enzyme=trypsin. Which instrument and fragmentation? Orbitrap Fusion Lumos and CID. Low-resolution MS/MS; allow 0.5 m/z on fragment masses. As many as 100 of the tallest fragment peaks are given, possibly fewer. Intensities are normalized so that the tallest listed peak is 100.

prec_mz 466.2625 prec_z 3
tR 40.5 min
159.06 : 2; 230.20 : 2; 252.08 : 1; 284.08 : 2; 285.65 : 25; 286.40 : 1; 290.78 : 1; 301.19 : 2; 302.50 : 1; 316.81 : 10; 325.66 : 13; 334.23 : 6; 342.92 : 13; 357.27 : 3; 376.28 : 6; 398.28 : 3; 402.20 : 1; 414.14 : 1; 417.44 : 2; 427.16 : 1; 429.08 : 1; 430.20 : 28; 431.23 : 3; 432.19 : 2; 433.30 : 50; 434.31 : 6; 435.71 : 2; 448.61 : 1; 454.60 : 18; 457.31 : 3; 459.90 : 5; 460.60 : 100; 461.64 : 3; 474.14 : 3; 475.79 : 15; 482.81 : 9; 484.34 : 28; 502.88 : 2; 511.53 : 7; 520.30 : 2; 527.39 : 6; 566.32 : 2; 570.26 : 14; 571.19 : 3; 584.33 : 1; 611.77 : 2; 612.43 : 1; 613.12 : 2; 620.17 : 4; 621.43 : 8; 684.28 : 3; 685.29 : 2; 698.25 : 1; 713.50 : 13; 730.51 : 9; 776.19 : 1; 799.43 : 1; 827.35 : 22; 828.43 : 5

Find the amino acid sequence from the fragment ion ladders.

The neutral mass is 1395.766 Da for the 3+ precursor at m/z 466.2625.

We read the y series from the C-terminus, starting from water plus a proton (19.018):
y1 376.28: +357.26 = K(+229.16)
y2 433.30: +57.02 = G
y3 570.26: +136.96 = H
y4 684.28: +114.02 = N
Final y -> MH+: 712.49 = a gap, left open

b ladder, starting at 1.007 for a proton, read from the N-terminus:
b2 430.20: +429.19 = tentatively A + E, or L/I + S, or T + V, after taking off the terminal +229.16, order unknown
b3 527.39: +97.19 = P
b4 713.50: +186.11 = W
b5 827.35: +113.85 = N
From the end of the b ladder to the whole peptide (MH+, less water): 551.41 = a gap, left open

The steps fix [gap 429.19]PWNHGK(tmt), where a mass stands for residues that they leave open.

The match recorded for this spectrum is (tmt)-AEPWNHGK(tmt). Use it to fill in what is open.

429.19 Da is (tmt)-AE, whose residues add up to 429.243.
The peptide's calculated mass is 1395.766 Da.

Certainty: very strong
Annotated peaks: 285.65: y(3)^2 | 342.92: y(4)^2 | 357.27: b(4)^2 | 376.28: y(1) | 430.20: b(2) | 431.23: b(2) iso1 | 433.30: y(2) | 434.31: y(2) iso1 | 460.60: p-18^3 | 482.81: b(6)^2 | 484.34: y(6)^2 | 511.53: b(7)^2 | 527.39: b(3) | 570.26: y(3) | 571.19: y(3) iso1 | 684.28: y(4) | 713.50: b(4) | 827.35: b(5) | 828.43: b(5) iso1